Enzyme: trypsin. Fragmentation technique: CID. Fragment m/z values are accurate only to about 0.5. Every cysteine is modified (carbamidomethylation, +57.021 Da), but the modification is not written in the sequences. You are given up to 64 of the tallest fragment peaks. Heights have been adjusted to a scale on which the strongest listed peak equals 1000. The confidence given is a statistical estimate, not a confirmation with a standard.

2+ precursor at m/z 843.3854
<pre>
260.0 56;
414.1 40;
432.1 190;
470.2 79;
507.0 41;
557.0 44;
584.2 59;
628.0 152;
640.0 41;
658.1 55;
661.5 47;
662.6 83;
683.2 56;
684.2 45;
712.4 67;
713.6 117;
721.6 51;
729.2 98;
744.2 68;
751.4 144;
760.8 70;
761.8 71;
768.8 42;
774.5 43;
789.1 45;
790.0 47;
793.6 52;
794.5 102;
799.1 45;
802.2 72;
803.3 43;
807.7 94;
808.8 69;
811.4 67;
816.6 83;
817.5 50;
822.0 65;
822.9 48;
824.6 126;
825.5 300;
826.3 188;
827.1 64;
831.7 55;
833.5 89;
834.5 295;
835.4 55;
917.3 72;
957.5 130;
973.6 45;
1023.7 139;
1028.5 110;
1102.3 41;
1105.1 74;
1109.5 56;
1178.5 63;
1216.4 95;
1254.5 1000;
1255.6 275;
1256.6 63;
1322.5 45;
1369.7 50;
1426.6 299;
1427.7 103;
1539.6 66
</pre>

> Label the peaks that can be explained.
584.2: y5, 957.5: y8, 1028.5: y9, 1254.5: y11, 628.0: y11²⁺, 1369.7: y12, 1426.6: y13, 260.0: b2, 432.1: b4, 658.1: b6, 729.2: b7, 1102.3: b10, 1216.4: b11, 1539.6: b14, 414.1: b4-H2O, 713.6: y6 or y13²⁺, 834.5: precursor-H2O²⁺, 1255.6: y11 M+1, 1427.7: y13 M+1

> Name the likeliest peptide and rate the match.
1) CVGDPEADEENPILK - 0.99

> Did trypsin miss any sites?
Missed cleavages: none.

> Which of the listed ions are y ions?
y5, y8, y9, y11, y12 and y13.

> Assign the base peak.
The ion observed at m/z 1254.5 is y11. It represents the last 11 residues (PEADEENPILK), charge 1+.